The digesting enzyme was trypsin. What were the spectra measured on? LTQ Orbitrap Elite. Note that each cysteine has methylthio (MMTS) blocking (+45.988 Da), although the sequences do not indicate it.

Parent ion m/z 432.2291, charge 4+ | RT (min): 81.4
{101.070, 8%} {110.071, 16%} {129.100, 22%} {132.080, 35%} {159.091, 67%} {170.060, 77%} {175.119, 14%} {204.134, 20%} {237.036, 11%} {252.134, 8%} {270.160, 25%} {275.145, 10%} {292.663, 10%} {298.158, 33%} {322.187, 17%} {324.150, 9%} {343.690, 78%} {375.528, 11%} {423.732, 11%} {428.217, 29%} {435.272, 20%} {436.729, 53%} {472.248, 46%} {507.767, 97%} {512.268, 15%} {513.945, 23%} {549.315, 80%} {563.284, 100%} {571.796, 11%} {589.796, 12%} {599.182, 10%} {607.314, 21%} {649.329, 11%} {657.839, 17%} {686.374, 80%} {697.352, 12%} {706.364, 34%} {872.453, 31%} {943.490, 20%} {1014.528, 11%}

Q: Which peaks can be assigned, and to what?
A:
101.070	Q immonium
110.071	H immonium
159.091	W immonium
175.119	y(1)
292.663	b(5)^2
298.158	b(2)-NH3
322.187	y(2)
343.690	y(5)^2
428.217	y(6)-NH3^2
435.272	y(3)
436.729	y(6)^2
472.248	y(7)^2
507.767	y(8)^2
513.945	y(13)^3
549.315	y(4)
563.284	y(9)-NH3^2
571.796	y(9)^2
607.314	y(10)^2
649.329	y(11)-NH3^2
657.839	y(11)^2
686.374	y(5)
706.364	y(12)^2
872.453	y(6)
943.490	y(7)
1014.528	y(8)

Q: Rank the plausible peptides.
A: WKPTAQAAWHNIFR
Reliability: confident

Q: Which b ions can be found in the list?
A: b5.

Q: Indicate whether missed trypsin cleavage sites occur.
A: No missed cleavages.

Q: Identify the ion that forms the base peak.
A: m/z 563.284 represents y(9)-NH3^2, namely the last 9 residues (QAAWHNIFR), charge 2+ after loss of ammonia.